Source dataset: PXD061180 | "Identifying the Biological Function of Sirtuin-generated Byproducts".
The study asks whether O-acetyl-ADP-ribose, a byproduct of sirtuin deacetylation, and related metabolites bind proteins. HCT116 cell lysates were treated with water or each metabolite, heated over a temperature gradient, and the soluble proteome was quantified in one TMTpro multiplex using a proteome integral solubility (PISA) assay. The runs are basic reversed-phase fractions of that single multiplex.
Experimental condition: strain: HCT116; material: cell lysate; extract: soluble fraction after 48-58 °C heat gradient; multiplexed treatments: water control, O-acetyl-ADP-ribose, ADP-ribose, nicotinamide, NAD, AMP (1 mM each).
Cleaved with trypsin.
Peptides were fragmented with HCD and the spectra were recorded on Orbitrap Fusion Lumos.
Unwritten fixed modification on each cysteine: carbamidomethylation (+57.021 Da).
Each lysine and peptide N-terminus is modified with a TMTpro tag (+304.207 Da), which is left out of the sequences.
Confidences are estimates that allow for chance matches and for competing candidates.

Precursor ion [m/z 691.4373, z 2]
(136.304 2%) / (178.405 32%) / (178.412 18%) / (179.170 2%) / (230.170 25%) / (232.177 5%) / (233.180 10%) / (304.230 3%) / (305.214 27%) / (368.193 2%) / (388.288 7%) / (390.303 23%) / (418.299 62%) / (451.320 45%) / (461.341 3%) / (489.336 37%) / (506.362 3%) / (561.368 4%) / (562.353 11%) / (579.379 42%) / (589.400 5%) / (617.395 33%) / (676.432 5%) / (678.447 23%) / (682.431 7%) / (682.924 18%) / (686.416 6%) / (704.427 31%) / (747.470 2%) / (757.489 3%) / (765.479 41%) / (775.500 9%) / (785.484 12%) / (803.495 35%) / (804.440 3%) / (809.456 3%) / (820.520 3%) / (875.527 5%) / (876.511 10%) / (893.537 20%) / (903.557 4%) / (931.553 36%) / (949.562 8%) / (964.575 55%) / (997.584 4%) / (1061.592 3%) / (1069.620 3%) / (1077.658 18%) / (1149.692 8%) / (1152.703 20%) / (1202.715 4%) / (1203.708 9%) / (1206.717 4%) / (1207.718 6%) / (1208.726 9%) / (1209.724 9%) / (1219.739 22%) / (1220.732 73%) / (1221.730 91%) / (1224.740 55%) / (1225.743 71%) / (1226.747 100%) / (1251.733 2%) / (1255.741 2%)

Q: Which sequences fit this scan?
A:
1) LAQSVQK (prob. 99%)

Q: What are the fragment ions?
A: 418.299 -> b1; 964.575 -> y6; 451.320 -> y1; 579.379 -> y2; 765.479 -> y4; 489.336 -> b2; 931.553 -> b6; 803.495 -> b5; 617.395 -> b3; 704.427 -> b4; 305.214 -> cleaved tag; 390.303 -> a1; 678.447 -> y3; 893.537 -> y5; 682.924 -> prec-NH3++; 785.484 -> b5-H2O; 562.353 -> y2-NH3; 876.511 -> y5-NH3; 775.500 -> a5; 682.431 -> prec-H2O++; 686.416 -> b4-H2O; 589.400 -> a3; 676.432 -> a4; 875.527 -> y5-H2O; 561.368 -> y2-H2O; 903.557 -> a6; 461.341 -> a2; 747.470 -> y4-H2O